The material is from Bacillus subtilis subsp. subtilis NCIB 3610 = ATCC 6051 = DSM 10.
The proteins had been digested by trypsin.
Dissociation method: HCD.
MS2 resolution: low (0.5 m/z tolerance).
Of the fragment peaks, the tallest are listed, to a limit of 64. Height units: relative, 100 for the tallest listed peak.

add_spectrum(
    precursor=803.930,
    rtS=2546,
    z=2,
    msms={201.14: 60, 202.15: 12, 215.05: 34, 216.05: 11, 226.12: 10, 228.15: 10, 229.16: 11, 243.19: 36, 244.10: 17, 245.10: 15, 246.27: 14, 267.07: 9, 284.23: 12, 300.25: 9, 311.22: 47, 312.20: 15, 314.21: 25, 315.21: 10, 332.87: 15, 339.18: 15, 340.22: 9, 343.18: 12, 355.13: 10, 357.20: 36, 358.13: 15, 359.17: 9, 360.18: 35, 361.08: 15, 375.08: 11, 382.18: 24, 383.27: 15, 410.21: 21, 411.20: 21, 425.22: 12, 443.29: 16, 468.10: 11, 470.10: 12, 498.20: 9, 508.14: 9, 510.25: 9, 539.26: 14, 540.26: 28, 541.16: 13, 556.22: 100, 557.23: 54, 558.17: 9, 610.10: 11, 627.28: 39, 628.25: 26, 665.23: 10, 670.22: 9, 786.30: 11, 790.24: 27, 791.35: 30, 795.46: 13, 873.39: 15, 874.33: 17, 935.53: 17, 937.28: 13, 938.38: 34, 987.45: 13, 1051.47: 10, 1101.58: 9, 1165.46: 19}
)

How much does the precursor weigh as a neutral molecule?
Evaluating 2 × (m/z − 1.00728) gives 1605.845 Da.

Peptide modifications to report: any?
Yes, this peptide carries oxidation on M7.

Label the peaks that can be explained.
201.14 is b2 | 228.15 is y2-H2O | 229.16 is y2-NH3 | 314.21 is b3 | 343.18 is y3-NH3 | 360.18 is y3 | 425.22 is b4-H2O | 443.29 is b4 | 539.26 is b5-H2O or y5-NH3 | 540.26 is b5-NH3 | 541.16 is b5-NH3 isotope | 556.22 is y5 | 627.28 is y6 | 670.22 is b6 | 790.24 is y7 | 937.28 is y8 | 1051.47 is b9

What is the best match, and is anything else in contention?
TVLENIM(ox)YAPVNVK
Match probability: 0.99

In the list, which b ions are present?
b2, b3, b4, b6 and b9.

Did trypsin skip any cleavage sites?
There are none.

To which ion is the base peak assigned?
For m/z 556.22, the assignment is y5: the last 5 residues (PVNVK), charge 1+.